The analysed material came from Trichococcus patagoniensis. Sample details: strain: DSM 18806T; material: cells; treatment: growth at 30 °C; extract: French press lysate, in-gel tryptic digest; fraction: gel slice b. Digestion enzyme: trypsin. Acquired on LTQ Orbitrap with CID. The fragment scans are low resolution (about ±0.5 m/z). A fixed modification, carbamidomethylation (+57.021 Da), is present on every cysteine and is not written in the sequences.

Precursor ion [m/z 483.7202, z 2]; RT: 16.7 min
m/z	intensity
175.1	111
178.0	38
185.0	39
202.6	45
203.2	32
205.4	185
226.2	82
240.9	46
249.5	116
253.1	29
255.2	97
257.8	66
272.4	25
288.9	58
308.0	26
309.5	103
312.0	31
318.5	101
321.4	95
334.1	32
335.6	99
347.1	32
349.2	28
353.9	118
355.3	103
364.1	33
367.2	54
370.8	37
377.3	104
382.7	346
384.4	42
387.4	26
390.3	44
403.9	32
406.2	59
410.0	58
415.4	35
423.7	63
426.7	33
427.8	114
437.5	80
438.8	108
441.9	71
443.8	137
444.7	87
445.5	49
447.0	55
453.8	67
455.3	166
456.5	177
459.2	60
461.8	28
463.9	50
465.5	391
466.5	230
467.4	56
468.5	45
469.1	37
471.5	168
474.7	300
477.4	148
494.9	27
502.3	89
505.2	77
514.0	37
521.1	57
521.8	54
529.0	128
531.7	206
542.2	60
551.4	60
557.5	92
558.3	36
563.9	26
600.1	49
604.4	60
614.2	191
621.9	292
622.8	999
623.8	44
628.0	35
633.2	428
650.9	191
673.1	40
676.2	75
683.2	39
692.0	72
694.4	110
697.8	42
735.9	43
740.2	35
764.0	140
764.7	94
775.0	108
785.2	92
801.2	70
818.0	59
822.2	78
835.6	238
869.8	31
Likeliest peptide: MAMQQMAR
Confidence: 0.95
Not ruled out: nothing close
Formula: C37H67N13O11S3
Precursor error: +1.4 ppm
Matched intensity: 17%
Bond coverage: 5 of 7
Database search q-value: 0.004
Protein match: Signal recognition particle protein (ffh, A0A2T5IAF9)
Location: 453-460
Observed mass: 965.426 Da
Order taken from the database: M6-R8
Fragment assignments: 377.3 y3, 505.2 y4, 633.2 y5, 382.7 y6(2+), 835.6 y7, 334.1 b3, 185.0 b2-H2O, 175.1 y1 or a2, 474.7 parent-H2O(2+)